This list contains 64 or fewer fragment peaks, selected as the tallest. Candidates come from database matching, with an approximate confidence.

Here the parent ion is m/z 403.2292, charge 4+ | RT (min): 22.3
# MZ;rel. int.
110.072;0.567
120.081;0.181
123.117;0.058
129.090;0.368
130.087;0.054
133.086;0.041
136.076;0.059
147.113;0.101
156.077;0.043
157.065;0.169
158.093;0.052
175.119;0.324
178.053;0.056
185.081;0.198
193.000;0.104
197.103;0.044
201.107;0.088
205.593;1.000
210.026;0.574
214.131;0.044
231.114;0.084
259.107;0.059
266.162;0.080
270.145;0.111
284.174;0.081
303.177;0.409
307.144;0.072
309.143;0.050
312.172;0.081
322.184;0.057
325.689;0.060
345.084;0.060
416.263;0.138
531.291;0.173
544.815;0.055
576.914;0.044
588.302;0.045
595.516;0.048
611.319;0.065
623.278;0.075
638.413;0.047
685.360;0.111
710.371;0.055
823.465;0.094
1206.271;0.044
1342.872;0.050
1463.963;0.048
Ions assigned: 175.119 (y1 +R), 303.177 (y3 +GA), 416.263 (y4 +L), 531.291 (y5 +D), 588.302 (y6 +G), 685.360 (y7 +P), 214.131 (b2 +GR), 325.689 (b6++), 158.093 (y1-NH3), 197.103 (b2-NH3), 110.072 (imm(H)), 120.081 (imm(F))
Putative peptide: GRVLSHFKPGDLGAR
Assignment confidence: secure, 99%
Modified residues: none; Mass error: +1.8 ppm; Intensity explained: 33%; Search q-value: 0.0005

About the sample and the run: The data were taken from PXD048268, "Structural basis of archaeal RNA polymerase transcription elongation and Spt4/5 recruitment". Sample source (organism): Pyrococcus furiosus. The sample: material: His-tag affinity eluate from cell lysate; genotype: His-tagged rpoD (RNA polymerase subunit D); treatment: pulldown bait: His-tagged RNA polymerase; time: 12 hours growth; medium: half-strength SME with yeast extract, peptone, pyruvate; setting: 95 °C, anaerobic. Protease used: trypsin. Analysis was carried out on Q Exactive HF.